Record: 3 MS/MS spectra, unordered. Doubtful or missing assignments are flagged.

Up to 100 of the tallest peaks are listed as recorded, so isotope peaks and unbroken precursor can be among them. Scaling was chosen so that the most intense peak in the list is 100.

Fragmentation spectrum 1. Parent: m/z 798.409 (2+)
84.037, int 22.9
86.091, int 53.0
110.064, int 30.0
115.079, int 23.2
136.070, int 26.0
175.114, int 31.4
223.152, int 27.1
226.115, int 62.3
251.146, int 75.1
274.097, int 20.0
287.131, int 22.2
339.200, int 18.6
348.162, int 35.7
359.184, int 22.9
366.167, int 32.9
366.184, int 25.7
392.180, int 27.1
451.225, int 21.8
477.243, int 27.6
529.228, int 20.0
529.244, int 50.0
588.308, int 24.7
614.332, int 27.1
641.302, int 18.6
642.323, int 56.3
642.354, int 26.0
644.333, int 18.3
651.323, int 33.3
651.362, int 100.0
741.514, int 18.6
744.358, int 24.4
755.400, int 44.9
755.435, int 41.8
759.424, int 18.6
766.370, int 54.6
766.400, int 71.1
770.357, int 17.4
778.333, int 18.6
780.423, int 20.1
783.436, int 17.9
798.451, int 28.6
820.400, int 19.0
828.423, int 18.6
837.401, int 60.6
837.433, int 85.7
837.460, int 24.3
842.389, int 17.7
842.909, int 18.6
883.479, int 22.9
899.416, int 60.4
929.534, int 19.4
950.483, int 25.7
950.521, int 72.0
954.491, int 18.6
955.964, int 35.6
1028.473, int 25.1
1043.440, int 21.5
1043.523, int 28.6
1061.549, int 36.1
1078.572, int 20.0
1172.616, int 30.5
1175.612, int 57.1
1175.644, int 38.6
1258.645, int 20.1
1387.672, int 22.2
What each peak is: no assignments
Top hit: no reliable match
Neutral mass: 1594.803 Da

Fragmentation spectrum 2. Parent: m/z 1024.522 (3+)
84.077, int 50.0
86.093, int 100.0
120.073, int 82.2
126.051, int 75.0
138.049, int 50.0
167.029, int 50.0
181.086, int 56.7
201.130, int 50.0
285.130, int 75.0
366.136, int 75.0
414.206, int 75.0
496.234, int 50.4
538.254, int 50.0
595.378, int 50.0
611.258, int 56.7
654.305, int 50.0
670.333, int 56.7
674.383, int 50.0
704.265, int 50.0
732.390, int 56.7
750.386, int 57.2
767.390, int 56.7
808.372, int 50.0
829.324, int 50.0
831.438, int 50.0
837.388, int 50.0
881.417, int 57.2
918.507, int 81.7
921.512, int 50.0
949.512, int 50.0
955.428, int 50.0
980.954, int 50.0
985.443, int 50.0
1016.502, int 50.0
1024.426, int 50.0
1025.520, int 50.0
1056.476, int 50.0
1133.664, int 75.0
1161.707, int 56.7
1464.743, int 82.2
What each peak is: no assignments
Top hit: unidentified
Neutral mass: 3070.544 Da

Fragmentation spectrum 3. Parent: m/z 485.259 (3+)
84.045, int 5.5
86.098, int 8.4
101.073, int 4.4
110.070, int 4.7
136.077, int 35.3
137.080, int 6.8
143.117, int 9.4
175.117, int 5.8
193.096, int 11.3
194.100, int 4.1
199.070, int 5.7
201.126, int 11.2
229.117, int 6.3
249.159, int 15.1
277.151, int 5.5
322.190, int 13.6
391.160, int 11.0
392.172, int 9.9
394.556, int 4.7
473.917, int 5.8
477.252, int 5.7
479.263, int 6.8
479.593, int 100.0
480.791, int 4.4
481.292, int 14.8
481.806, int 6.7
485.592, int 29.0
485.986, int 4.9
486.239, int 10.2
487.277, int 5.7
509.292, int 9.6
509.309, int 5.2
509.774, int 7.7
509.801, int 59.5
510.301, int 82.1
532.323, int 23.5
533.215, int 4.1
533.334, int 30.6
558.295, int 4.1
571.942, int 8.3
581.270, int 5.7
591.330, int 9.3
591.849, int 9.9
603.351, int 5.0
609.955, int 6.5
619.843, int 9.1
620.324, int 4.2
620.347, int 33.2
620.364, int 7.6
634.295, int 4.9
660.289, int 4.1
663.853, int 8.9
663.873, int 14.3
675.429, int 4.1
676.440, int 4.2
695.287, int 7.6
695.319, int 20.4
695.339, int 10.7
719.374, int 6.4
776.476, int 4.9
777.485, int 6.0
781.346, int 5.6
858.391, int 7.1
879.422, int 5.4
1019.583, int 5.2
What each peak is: no assignments
Top hit: unassigned
Neutral mass: 1452.755 Da

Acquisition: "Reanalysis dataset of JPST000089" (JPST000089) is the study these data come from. Organism: Homo sapiens. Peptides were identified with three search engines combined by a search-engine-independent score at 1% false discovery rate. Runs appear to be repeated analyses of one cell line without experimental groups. The protease here was trypsin. Data were collected on TripleTOF 5600.